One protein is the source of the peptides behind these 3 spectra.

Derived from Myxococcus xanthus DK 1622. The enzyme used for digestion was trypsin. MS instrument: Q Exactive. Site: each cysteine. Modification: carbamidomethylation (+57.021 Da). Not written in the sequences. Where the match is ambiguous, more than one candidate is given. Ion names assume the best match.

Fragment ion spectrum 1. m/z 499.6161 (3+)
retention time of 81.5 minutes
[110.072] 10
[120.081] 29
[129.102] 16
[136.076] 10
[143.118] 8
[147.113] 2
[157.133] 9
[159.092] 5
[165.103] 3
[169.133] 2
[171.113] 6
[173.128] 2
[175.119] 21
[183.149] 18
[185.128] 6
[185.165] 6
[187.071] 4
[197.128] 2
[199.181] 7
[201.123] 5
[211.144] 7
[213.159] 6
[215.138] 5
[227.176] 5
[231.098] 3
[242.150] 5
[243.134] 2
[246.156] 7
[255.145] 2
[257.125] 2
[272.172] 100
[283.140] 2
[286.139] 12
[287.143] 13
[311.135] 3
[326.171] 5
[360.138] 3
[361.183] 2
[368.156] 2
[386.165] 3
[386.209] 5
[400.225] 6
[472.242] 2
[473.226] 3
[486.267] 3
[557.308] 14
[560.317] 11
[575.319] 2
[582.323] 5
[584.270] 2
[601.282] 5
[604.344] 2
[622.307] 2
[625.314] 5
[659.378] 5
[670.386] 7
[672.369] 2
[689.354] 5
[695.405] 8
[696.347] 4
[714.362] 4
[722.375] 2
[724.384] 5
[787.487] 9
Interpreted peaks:
ion	m/z
y1 +R	175.119
y2 +P	272.172
y4 +VD	486.267
y5 +A	557.308
y6 +L	670.386
b2 +LQ	242.150
b4 +TE	472.242
b5 +E	601.282
b6 +L	714.362
y2-NH3	255.145
b3-NH3	326.171
internal AVD	286.139
internal TEE	360.138
internal TEEL	473.226
Peptide: LQTEELLLAVDPR [very strong, 99%]

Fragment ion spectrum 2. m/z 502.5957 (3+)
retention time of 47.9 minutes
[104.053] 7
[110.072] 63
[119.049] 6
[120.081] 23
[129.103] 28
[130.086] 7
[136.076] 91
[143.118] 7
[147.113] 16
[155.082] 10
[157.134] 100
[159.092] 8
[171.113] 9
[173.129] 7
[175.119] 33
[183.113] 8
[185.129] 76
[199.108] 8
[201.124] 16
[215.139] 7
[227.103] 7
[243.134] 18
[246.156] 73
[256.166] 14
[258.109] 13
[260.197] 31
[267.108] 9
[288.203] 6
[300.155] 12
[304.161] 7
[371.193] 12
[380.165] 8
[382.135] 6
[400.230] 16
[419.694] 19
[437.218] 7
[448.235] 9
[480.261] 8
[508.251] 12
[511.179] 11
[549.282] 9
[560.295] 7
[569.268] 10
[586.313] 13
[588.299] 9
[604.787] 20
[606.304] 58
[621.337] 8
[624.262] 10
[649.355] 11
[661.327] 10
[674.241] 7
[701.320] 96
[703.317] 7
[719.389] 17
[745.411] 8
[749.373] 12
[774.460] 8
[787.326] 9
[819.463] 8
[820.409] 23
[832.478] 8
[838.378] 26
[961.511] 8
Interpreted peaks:
ion	m/z
y1 +R	175.119
y2 +A	246.156
y6	701.320
y7 +H	838.378
y7²⁺	419.694
y10²⁺ +DAL	569.268
y11²⁺ +A	604.787
y12²⁺ +I	661.327
b2 +LA	185.129
a2	157.134
internal PE-CO	199.108
internal PE	227.103
internal AIA	256.166
internal ADA	258.109
internal IAD	300.155
internal AIAD	371.193
imm H	110.072
Peptide: LAIADALHPENDAR [very strong, 99%]

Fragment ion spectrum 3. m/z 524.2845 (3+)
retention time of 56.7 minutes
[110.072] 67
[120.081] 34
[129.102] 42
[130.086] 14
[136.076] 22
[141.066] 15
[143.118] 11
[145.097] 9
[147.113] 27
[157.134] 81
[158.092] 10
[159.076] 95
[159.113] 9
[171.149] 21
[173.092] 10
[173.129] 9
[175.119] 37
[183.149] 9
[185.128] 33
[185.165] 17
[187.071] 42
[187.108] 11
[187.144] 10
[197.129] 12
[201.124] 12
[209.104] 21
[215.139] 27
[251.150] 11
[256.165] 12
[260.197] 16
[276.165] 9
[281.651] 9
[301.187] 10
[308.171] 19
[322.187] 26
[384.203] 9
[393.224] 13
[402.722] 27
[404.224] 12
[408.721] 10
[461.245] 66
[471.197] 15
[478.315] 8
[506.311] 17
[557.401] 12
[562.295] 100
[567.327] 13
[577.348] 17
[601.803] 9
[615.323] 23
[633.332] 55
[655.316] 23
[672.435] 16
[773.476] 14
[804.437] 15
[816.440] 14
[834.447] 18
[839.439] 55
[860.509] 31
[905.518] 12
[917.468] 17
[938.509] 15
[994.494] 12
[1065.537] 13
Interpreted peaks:
ion	m/z
y1 +R	175.119
y2 +T	276.165
y3 +Q	404.224
y4 +G	461.245
y5 +T	562.295
y5²⁺	281.651
y6 +A	633.332
y9 +FDV	994.494
y10 +A	1065.537
y11²⁺ +H	601.803
b2 +AL	185.128
b3 +A	256.165
b5 +LH	506.311
b6 +A	577.348
b8 +FD	839.439
b9 +V	938.509
y1-NH3	158.092
y6-H2O	615.323
a2	157.134
a5	478.315
internal TG-H2O	141.066
internal AT-CO	145.097
internal TG	159.076
internal AT	173.092
internal HA	209.104
internal LH	251.150
internal ALH	322.187
internal ALHA	393.224
internal HAFD	471.197
imm H	110.072
imm F	120.081
Peptide: ALALHAFDVATGQTR [very strong, 99%]

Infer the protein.
Dipeptidyl peptidase IV (dpp4, Q1DEY9).

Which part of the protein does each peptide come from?
ALALHAFDVATGQTR (101-115), LAIADALHPENDAR (270-283), LQTEELLLAVDPR (341-353).

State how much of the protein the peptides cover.
The protein has 762 residues and they cover 42 of them (6%).